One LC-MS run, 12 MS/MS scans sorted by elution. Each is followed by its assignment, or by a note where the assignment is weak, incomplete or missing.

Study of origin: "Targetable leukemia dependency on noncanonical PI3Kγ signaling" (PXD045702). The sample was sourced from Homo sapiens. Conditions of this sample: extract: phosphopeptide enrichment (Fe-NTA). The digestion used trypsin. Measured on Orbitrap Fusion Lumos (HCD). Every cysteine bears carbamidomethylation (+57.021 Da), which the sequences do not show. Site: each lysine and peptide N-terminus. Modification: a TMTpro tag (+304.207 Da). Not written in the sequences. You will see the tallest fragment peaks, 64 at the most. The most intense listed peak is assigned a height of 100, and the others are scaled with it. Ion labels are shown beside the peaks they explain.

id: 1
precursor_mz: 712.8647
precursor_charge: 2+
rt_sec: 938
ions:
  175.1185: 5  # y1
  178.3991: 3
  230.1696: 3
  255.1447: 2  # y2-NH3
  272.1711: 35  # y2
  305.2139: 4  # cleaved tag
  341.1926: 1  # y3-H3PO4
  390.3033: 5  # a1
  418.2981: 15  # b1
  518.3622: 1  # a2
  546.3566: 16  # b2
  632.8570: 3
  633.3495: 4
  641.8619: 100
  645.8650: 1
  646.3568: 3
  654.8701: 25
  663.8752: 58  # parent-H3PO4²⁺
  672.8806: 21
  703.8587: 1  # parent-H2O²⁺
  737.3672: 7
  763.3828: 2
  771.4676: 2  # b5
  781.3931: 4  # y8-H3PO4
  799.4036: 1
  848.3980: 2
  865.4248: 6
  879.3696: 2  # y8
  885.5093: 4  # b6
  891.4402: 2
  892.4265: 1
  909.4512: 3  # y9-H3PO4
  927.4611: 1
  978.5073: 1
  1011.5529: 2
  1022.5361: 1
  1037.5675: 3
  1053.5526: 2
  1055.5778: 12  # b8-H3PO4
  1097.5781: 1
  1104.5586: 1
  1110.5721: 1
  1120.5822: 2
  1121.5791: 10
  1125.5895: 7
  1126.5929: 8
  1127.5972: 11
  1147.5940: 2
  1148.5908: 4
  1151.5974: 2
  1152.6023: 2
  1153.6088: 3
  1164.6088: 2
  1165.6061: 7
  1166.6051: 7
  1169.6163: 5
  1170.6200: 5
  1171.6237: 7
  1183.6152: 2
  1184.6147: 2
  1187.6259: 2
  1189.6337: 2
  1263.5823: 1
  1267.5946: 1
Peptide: IQPAGNTS(ph)PR [very strong]
Species: Homo sapiens; Residues whose order the peaks leave open: P3-G5, T7-S8

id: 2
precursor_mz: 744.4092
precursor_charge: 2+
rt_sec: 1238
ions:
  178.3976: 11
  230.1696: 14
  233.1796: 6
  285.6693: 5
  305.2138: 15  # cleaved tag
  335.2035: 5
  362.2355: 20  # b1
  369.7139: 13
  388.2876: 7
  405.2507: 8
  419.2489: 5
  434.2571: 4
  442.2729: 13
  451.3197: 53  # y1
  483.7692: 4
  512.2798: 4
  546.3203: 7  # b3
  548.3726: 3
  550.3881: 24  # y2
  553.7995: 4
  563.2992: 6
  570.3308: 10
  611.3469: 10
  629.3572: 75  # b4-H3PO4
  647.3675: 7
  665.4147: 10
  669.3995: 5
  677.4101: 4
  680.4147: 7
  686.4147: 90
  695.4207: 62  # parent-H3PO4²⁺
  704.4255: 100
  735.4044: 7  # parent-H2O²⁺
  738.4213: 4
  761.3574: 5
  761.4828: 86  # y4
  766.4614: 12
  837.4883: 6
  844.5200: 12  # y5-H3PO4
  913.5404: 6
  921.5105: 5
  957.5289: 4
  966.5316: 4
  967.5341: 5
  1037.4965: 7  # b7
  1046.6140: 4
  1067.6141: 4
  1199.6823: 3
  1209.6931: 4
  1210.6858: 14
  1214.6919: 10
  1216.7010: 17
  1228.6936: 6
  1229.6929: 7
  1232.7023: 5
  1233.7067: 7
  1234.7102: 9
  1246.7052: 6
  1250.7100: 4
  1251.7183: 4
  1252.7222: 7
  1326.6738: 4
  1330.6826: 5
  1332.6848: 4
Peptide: GPST(ph)PNVK [very strong]
Species: Homo sapiens; Residues whose order the peaks leave open: P2-S3, P5-N6

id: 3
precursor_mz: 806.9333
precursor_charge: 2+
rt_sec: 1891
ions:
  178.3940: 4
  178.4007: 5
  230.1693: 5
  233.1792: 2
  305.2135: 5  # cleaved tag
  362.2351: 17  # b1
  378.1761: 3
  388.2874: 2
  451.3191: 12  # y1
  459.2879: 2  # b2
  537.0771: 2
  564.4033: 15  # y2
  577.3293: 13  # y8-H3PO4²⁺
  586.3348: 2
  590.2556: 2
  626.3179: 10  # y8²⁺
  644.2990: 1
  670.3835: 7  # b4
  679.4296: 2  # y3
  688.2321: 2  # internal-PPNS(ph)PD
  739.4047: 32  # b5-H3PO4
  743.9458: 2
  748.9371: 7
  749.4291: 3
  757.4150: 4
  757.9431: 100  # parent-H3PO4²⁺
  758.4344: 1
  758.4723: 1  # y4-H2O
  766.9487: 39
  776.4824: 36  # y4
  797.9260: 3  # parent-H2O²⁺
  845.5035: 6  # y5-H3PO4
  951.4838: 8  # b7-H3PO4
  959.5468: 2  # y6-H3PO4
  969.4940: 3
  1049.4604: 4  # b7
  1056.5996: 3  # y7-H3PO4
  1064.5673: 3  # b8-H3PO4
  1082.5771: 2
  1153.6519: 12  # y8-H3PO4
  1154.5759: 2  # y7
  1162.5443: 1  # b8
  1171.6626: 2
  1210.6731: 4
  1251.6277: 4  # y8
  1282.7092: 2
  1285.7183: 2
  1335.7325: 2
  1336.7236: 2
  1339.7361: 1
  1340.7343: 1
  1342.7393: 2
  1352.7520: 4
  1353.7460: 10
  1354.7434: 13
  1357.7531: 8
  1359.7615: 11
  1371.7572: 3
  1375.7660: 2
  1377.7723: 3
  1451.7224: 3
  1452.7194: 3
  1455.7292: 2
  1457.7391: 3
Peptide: GPPNS(ph)PDLK [very strong]
Species: Homo sapiens; Residues whose order the peaks leave open: P3-N4

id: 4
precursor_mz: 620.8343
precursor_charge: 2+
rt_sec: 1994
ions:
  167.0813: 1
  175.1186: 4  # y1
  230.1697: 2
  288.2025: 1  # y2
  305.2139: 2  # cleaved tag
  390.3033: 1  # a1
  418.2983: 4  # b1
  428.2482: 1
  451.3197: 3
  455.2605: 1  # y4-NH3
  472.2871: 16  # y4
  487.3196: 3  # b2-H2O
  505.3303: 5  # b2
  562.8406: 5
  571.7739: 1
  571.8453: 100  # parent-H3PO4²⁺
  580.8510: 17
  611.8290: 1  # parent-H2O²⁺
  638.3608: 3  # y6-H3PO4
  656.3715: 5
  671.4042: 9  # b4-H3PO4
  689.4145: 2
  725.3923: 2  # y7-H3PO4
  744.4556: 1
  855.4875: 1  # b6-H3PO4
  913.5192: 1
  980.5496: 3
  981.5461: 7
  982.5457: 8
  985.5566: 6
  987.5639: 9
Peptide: LSPS(ph)PSLR [moderate]; LS(ph)PSPSLR [very weak]
Species: Homo sapiens

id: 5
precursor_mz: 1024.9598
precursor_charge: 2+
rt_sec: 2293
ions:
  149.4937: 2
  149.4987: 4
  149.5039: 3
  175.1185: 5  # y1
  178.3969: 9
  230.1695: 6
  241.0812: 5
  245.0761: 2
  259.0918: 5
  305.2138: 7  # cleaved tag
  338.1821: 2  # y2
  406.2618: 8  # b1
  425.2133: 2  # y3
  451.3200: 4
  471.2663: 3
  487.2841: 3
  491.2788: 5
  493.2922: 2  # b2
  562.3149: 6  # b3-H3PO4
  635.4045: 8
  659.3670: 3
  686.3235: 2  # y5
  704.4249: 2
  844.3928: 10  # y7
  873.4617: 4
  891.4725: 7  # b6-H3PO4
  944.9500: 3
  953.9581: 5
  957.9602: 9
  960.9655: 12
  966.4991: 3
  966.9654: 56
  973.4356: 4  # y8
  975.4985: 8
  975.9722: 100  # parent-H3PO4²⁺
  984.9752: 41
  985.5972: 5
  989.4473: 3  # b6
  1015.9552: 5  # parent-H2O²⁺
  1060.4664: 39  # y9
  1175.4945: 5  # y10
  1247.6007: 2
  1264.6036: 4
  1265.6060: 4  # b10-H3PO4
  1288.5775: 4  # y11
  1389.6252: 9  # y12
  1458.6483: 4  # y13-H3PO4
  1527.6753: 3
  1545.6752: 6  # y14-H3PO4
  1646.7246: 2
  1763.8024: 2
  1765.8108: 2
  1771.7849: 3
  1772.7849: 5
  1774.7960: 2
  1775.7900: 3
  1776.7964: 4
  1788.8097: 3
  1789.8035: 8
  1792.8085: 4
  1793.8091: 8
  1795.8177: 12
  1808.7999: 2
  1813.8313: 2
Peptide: TSS(ph)TLDSEGTFNSYR [very strong]
Species: Homo sapiens; Residues whose order the peaks leave open: G9-T10, F11-N12

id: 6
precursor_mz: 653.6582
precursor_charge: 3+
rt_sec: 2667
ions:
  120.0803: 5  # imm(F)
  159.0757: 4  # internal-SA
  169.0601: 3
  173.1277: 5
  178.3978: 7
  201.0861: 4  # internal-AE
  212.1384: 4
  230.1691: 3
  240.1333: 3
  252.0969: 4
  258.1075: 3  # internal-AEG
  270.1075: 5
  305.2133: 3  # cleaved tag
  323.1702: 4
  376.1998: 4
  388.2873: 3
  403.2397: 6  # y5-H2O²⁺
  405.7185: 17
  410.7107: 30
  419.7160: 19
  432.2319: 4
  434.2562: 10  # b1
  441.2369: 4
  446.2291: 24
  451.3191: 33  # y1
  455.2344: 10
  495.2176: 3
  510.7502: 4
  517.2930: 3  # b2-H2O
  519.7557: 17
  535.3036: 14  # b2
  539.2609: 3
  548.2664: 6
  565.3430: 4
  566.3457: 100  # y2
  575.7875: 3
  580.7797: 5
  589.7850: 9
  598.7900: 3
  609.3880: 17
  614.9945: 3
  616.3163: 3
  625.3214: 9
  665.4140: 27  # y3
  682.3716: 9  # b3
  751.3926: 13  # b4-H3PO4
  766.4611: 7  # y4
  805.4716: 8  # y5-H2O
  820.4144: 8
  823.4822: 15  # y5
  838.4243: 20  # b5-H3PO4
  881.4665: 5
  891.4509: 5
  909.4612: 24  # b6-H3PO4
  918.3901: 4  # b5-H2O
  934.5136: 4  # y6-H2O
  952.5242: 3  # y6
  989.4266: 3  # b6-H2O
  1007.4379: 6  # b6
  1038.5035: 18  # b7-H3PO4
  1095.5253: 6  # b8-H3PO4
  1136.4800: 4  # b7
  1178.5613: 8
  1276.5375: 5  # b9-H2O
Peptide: ETFS(ph)SAEGTVDK [very strong]
Species: Homo sapiens; Residues whose order the peaks leave open: S4-A6

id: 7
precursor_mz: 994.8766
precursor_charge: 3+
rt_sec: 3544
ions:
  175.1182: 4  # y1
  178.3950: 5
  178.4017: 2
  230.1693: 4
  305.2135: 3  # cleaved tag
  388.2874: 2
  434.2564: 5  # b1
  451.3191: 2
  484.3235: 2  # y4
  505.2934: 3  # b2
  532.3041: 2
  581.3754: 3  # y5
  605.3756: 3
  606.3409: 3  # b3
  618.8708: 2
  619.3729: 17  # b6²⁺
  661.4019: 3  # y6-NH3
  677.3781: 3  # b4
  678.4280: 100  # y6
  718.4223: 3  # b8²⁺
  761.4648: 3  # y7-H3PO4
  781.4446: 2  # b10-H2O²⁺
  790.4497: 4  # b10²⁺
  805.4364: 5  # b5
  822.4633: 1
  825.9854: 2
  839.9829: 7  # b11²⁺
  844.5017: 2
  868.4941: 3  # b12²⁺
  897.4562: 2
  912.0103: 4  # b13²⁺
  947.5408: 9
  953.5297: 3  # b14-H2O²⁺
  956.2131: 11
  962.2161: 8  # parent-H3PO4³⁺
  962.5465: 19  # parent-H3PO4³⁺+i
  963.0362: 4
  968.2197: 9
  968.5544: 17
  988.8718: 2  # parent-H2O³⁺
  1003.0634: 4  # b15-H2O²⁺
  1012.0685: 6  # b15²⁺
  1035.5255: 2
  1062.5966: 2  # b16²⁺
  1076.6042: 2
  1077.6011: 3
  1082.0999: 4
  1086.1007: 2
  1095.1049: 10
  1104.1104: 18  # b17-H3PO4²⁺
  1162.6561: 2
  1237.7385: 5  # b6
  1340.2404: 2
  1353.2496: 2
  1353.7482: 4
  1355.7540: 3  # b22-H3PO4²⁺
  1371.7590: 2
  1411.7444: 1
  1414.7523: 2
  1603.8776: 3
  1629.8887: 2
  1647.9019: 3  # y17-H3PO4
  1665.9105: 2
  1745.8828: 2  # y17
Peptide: EATAQKPTGSVGSTVTT(ph)PPPLVR [strong]; EATAQKPTGSVGST(ph)VTTPPPLVR [very weak]
Species: Homo sapiens; Residues whose order the peaks leave open: P7-T8, G9-S10, T14-V15, P20-V22

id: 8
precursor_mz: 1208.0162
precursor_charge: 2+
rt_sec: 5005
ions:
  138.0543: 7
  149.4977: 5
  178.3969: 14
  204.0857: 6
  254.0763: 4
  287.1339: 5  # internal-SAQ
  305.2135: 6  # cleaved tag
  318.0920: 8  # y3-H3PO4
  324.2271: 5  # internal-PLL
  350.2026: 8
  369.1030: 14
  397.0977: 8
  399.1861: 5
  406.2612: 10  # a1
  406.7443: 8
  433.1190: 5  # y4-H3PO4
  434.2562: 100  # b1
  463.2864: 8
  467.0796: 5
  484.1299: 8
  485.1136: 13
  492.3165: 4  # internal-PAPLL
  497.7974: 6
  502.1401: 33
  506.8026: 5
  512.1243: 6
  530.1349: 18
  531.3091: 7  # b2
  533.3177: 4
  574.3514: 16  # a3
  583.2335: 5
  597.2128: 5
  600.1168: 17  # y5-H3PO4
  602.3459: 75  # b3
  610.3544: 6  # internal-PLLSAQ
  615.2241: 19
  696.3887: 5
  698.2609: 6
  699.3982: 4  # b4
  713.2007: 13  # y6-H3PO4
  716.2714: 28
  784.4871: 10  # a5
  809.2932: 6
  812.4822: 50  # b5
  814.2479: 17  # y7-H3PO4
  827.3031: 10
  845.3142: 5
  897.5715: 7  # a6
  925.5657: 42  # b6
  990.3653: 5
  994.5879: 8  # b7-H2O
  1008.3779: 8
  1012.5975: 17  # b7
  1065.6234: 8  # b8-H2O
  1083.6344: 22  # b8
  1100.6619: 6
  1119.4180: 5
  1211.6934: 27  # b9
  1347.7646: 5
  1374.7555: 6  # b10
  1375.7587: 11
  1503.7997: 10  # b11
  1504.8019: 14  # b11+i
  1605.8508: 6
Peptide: EPAPLLSAQYETLS(ph)DS(ph)DD [strong]
Species: Homo sapiens; Residues whose order the peaks leave open: T12-D18

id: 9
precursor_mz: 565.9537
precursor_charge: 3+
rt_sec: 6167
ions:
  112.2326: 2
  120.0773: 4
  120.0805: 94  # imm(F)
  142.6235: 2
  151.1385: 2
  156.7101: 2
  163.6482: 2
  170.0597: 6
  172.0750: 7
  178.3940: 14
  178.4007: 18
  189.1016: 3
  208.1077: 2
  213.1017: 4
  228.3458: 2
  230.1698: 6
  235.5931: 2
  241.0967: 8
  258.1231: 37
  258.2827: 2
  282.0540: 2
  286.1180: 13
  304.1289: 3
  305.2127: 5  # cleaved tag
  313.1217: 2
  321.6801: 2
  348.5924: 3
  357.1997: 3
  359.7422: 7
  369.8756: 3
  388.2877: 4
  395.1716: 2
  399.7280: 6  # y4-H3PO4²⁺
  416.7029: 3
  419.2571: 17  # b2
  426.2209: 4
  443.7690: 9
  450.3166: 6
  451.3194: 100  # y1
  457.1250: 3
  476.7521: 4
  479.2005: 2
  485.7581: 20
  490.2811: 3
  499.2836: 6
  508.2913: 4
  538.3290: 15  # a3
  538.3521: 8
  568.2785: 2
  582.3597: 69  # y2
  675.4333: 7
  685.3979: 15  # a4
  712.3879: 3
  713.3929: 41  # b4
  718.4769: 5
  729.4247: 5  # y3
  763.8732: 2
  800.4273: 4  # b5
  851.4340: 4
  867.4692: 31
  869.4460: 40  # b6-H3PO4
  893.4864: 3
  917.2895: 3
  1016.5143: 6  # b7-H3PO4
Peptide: GGFFSS(ph)FMK [very strong]
Species: Homo sapiens; Residues whose order the peaks leave open: G1-G2

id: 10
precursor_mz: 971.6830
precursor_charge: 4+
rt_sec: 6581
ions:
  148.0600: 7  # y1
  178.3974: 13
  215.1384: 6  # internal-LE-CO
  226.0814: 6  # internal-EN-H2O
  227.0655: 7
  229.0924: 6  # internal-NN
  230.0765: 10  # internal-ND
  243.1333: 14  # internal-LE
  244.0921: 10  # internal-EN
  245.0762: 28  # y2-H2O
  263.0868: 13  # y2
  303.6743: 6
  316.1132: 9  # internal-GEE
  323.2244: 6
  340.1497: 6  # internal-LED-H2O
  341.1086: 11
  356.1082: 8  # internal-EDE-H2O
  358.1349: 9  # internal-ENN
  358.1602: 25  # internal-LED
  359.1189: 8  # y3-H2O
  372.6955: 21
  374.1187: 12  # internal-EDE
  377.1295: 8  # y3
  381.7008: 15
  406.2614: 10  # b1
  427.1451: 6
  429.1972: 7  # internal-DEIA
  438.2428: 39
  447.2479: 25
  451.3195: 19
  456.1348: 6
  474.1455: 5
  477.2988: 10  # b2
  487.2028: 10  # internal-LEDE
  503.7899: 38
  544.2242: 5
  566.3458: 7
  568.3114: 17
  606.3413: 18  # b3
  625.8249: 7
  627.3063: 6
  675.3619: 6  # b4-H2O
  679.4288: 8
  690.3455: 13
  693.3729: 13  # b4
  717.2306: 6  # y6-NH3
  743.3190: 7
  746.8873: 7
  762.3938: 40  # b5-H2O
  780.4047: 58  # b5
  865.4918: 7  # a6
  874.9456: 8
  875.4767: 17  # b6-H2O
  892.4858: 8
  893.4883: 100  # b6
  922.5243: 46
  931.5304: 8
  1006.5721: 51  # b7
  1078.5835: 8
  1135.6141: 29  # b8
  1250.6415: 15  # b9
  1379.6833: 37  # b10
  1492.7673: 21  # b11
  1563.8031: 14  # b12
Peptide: TAESSLLEDEIAQGEELDSLDGGDEIENNENDE [strong]
Species: Homo sapiens; Residues whose order the peaks leave open: Q13-E30

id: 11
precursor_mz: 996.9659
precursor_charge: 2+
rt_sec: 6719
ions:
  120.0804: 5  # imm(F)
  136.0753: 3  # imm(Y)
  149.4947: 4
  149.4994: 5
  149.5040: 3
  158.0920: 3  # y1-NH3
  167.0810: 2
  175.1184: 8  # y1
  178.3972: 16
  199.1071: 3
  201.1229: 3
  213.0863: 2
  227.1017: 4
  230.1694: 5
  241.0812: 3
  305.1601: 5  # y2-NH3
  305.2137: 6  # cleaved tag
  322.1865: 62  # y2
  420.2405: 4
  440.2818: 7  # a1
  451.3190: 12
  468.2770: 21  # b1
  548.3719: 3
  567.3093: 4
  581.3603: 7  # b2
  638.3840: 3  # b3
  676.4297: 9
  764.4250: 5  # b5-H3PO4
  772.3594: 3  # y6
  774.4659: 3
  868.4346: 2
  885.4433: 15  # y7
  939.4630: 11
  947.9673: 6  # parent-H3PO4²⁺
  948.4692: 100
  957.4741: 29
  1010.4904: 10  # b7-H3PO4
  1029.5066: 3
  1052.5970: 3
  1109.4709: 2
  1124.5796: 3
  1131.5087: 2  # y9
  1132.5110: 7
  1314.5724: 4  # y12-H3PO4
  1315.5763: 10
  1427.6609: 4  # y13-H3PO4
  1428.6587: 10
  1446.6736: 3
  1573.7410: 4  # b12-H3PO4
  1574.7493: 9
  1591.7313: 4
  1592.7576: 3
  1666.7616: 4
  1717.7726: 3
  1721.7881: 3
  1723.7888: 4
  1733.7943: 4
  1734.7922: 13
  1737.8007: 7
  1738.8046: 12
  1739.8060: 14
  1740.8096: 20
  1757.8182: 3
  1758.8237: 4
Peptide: YLGGS(ph)MDLSTFDFR [strong]
Species: Homo sapiens; Residues whose order the peaks leave open: G4-S5, M6-D7, S9-D12

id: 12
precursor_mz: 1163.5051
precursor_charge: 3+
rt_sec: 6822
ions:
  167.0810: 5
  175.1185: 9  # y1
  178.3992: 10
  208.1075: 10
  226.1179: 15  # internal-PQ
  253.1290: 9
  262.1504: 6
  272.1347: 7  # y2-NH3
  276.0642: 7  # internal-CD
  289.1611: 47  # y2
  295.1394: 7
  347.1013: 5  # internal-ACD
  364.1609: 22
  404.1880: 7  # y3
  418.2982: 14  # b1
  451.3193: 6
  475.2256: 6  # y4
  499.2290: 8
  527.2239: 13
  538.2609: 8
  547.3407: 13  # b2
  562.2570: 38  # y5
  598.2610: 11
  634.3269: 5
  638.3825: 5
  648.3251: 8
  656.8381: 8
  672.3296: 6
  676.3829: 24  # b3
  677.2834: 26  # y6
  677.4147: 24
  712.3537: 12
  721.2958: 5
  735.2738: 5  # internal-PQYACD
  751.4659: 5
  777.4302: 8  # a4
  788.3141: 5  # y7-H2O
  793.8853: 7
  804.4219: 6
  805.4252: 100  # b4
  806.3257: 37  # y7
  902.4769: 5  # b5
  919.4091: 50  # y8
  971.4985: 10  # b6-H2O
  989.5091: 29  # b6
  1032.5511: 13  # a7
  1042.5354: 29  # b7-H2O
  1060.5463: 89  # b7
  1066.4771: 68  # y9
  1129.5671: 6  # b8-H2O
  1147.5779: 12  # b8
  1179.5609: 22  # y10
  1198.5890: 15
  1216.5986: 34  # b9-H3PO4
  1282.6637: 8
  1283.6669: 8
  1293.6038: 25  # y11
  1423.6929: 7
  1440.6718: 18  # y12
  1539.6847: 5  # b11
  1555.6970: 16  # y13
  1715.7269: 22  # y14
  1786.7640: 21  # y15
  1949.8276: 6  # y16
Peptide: LEEEPSASS(ph)PQYACDFNLFLEDSADNR [very strong]
Species: Homo sapiens; Residues whose order the peaks leave open: S9-Q11